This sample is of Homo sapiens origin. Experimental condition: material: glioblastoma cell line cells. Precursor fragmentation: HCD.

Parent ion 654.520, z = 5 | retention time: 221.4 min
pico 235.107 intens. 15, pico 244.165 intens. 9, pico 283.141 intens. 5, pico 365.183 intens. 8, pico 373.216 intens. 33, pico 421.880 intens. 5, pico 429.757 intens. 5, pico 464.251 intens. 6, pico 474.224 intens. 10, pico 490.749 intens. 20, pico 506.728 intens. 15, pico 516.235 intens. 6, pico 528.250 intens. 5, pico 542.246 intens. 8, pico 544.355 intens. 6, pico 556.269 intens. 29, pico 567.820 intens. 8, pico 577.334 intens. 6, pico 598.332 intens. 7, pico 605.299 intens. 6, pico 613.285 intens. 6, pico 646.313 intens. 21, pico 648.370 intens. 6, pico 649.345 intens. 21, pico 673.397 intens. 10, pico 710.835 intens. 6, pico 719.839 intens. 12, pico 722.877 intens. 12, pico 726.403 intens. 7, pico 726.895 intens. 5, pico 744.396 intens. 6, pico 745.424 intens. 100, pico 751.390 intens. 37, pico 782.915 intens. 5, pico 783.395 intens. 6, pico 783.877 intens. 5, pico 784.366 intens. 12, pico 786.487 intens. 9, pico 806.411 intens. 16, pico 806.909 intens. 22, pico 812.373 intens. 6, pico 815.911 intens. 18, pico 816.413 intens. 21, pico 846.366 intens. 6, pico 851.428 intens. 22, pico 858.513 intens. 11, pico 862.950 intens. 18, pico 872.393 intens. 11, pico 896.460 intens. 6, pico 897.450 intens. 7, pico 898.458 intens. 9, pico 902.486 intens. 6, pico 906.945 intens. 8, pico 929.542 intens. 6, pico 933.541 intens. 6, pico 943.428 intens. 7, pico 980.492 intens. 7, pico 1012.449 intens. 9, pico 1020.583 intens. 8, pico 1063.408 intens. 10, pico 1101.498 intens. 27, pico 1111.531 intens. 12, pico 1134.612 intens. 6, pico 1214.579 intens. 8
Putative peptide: GNKPDFHLAMPTEQAEGFYNSFLEQLRK picked at isotope +1 (55%); alternatively GNKPDFHLAMPTEQ(+0.98)AEGFYNSFLEQLRK (30%)
The 1 Da shift has two readings: isotope or deamidation.
Protein: D-aminoacyl-tRNA deacylase 1 (DTD1, Q8TEA8)
Position in protein: 88-115
Species: Homo sapiens
Measured neutral mass: 3267.564 Da (M+1 peak)
Identified fragments, assuming the first:
mz,ion
544.36,y4
673.40,y5 +E
786.49,y6 +L
933.54,y7 +F
1020.58,y8 +S
1134.61,y9 +N
567.82,y9++
649.35,y10++ +Y
722.88,y11++ +F
751.39,y12++ +G
815.91,y13++ +E
851.43,y14++ +A
980.49,b9
490.75,b9++
1111.53,b10 +M
556.27,b10++
719.84,b13++ +PTE
806.91,y13-H2O++
906.95,y15-NH3++
283.14,b3-NH3
646.31,b12-H2O++
710.84,b13-H2O++
816.41,y13++ 13C